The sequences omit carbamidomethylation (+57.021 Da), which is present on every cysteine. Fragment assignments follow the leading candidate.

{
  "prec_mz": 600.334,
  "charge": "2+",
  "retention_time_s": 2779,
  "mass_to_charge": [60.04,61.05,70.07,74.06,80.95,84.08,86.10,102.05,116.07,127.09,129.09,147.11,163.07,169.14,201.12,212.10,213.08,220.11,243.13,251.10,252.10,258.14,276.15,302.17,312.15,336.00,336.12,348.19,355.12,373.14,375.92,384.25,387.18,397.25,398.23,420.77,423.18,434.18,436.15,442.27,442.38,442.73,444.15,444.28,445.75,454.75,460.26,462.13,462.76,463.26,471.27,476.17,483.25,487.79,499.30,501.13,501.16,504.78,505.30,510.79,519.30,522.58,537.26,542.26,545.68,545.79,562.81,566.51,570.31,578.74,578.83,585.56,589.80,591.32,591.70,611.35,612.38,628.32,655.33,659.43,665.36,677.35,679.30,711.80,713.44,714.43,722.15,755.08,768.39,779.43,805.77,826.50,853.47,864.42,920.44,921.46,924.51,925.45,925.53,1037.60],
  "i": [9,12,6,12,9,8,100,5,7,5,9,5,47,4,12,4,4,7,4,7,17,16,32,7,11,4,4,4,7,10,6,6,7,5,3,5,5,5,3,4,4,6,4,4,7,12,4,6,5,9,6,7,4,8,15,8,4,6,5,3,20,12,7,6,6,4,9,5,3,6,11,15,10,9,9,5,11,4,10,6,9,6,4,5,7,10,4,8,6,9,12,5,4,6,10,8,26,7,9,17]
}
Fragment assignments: 163.07 is y2, 276.15 is y3, 611.35 is b5, 924.51 is b8, 462.76 is b8^2, 1037.60 is b9, 519.30 is b9^2, 562.81 is b10^2, 258.14 is y3-H2O, 387.18 is y4-H2O, 665.36 is b6-NH3, 510.79 is b9-NH3^2, 591.32 is prec-H2O^2, 312.15 is int(PDV), 60.04 is Imm-S, 70.07 is Imm-P, 86.10 is Imm-L/I, 102.05 is Imm-E
Plausible peptides:
1. KPDVK(+43.01)AIEISG	possible
2. K(+43.01)PDVKAIEISG	possible
Observed mass: 1198.653 Da

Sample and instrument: The biological material was derived from Morus alba. Sample conditions: material: suspension culture cells; extract: total protein, phenol extraction, tryptic digest. Digested with trypsin. Fragmentation by CID; spectra measured on 6550 iFunnel Q-TOF LC/MS.